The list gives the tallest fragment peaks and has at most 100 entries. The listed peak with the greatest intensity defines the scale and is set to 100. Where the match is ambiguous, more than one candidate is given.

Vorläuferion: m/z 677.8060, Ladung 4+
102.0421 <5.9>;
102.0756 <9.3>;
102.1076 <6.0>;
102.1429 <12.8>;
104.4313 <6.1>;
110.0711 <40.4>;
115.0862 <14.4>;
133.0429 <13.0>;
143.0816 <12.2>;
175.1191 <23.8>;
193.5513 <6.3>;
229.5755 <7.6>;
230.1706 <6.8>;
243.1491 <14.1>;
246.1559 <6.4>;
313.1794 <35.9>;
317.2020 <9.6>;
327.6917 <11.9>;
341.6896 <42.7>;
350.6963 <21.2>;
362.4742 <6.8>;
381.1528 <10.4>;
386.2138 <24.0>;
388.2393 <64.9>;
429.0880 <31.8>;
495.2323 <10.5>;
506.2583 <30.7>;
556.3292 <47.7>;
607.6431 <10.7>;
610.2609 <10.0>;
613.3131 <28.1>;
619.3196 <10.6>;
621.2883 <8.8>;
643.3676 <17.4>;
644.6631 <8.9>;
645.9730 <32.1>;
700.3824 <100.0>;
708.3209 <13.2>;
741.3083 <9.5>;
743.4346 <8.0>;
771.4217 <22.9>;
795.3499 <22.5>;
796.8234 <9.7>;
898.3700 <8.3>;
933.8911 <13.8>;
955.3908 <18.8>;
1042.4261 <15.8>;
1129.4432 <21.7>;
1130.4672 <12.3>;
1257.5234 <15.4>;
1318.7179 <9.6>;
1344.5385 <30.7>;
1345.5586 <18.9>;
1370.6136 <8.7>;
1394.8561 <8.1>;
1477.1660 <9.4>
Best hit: (+229.16)-SAPASGAAAADQHSQSSC(+57.02)SSDTTER (0.99)
Mass error: +0.2 ppm
Explained intensity: 58%
Bonds covered: 19 of 24
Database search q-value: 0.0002
Protein: YY1 associated factor 2 (Yaf2, D3ZII7)
Position in protein: 270-294
Precursor neutral mass: 2707.195 Da
Residues the ladder does not order: P3-A4, A10-Q12, T22-E24
Peaks accounted for: Imm-H (110.07), internal-AA-CO (115.09), Imm-C(cam) (133.04), internal-AA (143.08), y1 (175.12), cleaved tag (230.17), b1 (317.20), internal-DQH (381.15), b2 (388.24), y4 (506.26), b4 (556.33), y5 (621.29), b5 (643.37), b6 (700.38), y6 (708.32), y13++ (741.31), b7 (771.42), y7 (795.35), y14-NH3++ (796.82), y16++ (898.37), y17++ (933.89), y8 (955.39), y9 (1042.43), y10 (1129.44), y11 (1257.52), y12 (1344.54)

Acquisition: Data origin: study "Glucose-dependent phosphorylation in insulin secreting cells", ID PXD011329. The specimen is from Rattus norvegicus. Sample conditions: strain: INS-1E; material: cell lysate; medium: Krebs-Ringer bicarbonate HEPES buffer; extract: TiO2 phosphopeptide-enriched; multiplexed conditions: high glucose 16.7 mM and low glucose 2.5 mM at 5, 30 and 60 min. For digestion, trypsin was used. Analysis was carried out on LTQ Orbitrap Elite.